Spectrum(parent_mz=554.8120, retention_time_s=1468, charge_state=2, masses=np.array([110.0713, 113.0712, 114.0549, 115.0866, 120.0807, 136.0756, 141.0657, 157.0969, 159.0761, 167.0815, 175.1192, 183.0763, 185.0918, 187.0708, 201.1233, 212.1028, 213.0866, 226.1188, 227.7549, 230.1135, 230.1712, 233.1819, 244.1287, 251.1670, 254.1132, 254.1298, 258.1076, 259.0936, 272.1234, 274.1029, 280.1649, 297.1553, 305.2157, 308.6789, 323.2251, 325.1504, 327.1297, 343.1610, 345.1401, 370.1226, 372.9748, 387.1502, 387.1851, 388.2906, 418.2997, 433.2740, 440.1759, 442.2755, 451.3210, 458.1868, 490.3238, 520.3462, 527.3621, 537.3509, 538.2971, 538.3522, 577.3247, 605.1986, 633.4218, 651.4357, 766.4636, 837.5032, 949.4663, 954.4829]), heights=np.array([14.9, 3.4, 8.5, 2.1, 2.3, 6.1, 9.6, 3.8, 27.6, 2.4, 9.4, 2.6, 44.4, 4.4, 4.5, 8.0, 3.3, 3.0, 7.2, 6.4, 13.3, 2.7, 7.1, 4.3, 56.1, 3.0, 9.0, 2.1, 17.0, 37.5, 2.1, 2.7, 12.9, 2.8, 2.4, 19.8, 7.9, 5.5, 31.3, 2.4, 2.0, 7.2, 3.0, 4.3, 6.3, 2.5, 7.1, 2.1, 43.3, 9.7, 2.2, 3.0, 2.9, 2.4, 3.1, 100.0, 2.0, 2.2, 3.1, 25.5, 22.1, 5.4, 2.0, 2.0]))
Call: [+42.0106]-AASADLSK[+304.2071] (very high, 99%)
Modifications: acetylation on the N-terminus and a TMTpro tag on K8
Chemical formula: C41[13C]7H82N10[15N]2O17
Monoisotopic mass: 1107.6096 Da
Error: -0.2 ppm
Share of listed intensity explained: 78%
Bonds covered: 7 of 7
From protein: Kelch repeat and BTB domain-containing protein 8 (KBTBD8, Q8NFY9)
Species: Homo sapiens
Fragment matches: 114.0549 b1 | 141.0657 internal AS-H2O | 157.0969 a2 | 159.0761 internal AS | 167.0815 b2-H2O | 185.0918 b2 | 187.0708 internal AD | 201.1233 internal LS | 212.1028 internal ASA-H2O | 230.1135 internal ASA | 244.1287 a3 | 254.1132 b3-H2O | 272.1234 b3 | 274.1029 internal SAD | 305.2157 intact tag | 325.1504 b4-H2O | 343.1610 b4 | 345.1401 internal ASAD | 387.1851 internal SADL | 440.1759 b5-H2O | 451.3210 y1 | 458.1868 b5 | 520.3462 y2-H2O | 538.3522 y2 | 633.4218 y3-H2O | 651.4357 y3 | 766.4636 y4 | 837.5032 y5

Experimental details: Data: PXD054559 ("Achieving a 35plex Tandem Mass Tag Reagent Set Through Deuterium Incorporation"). Sample species: Homo sapiens. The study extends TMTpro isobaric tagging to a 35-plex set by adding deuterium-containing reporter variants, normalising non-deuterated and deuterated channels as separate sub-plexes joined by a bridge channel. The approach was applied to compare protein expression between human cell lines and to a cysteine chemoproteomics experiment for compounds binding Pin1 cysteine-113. Digestion was done with trypsin. For these spectra the fragmentation method was HCD.